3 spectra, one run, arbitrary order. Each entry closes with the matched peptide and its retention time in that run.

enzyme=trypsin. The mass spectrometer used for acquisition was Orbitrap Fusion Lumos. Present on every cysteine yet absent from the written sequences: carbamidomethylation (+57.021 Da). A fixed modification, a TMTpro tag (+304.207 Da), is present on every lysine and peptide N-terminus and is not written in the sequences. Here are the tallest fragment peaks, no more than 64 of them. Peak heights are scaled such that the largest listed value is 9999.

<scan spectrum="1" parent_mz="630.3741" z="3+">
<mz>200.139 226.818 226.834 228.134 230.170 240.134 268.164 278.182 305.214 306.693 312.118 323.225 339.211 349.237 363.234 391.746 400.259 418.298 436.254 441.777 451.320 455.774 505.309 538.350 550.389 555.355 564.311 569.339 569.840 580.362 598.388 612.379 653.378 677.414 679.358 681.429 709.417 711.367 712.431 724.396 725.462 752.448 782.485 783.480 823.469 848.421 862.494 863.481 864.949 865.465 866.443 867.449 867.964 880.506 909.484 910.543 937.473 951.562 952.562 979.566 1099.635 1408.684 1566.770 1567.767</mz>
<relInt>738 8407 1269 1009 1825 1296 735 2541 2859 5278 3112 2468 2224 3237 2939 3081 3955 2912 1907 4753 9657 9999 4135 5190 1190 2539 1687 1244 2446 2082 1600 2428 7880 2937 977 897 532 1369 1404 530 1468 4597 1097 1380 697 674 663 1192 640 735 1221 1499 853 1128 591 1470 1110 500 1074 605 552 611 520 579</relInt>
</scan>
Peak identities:
451.320: y1+ +K
538.350: y2+ +S
653.378: y3+ +N[+0.9840]
752.448: y4+ +V
880.506: y5+ +Q
979.566: y6+ +V
418.298: b1+ +I
555.355: b2+ +H
278.182: b2++
612.379: b3+ +G
306.693: b3++
725.462: b4+ +I
363.234: b4++
782.485: b5+ +G
391.746: b5++
910.543: b6+ +Q
455.774: b6++
505.309: b7++ +V
569.339: b8++ +Q
862.494: y5-H2O+
863.481: y5-NH3+
200.139: internal QV-CO
228.134: internal QV
305.214: cleaved tag
Peptide matches:
#1 IHGIGQVQVN[+0.9840]SK - very strong
Retention time: 55.6 min

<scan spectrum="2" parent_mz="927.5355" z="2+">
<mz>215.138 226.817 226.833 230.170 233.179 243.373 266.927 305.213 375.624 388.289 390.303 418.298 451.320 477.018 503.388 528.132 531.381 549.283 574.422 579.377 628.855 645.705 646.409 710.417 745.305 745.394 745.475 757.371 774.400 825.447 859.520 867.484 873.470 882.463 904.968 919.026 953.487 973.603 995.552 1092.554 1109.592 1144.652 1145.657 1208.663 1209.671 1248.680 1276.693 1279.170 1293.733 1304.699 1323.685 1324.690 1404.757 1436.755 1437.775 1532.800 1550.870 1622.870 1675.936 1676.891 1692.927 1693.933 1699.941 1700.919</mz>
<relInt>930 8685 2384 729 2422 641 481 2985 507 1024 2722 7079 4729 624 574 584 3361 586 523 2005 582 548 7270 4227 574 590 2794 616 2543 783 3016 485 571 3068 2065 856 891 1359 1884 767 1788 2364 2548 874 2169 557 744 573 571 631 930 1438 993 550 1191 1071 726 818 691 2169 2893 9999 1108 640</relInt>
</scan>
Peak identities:
451.320: y1+ +K
579.377: y2+ +Q
710.417: y3+ +M
825.447: y4+ +D
882.463: y5+ +G
995.552: y6+ +L
1109.592: y7+ +N
1208.663: y8+ +V
1323.685: y9+ +D
418.298: b1+ +L
531.381: b2+ +I
646.409: b3+ +D
745.475: b4+ +V
859.520: b5+ +N
1144.652: b8+ +LGD
1092.554: y7-NH3+
390.303: a1+
503.388: a2+
919.026: precursor-NH3++
305.213: cleaved tag
1145.657: b8+ M+1
1324.690: y9+ M+1
Peptide matches:
#1 LIDVNLGDMQK - very strong
Retention time: 81.7 min

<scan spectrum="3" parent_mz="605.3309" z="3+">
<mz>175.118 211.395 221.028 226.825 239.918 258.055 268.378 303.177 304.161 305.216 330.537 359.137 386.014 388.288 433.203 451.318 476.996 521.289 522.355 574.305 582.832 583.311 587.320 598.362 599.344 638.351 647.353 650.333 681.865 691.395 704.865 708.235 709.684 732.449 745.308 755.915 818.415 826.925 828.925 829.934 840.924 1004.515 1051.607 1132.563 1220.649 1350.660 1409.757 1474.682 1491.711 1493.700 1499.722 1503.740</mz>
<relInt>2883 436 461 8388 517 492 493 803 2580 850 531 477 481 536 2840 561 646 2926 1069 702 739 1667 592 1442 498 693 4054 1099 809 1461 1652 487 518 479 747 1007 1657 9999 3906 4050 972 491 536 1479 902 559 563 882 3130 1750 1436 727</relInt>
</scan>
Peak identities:
175.118: y1+ +R
304.161: y2+ +E
433.203: y3+ +E
582.832: y7++
647.353: y8++ +E
704.865: y9++ +N[+0.9840]
521.289: b2+ +TN[+0.9840]
650.333: b3+ +E
598.362: b5++ +LK
691.395: b7++ +AD
755.915: b8++ +E
638.351: y8-H2O++
305.216: cleaved tag
Peptide matches:
#1 TN[+0.9840]ELKADEER - very strong
Retention time: 40.0 min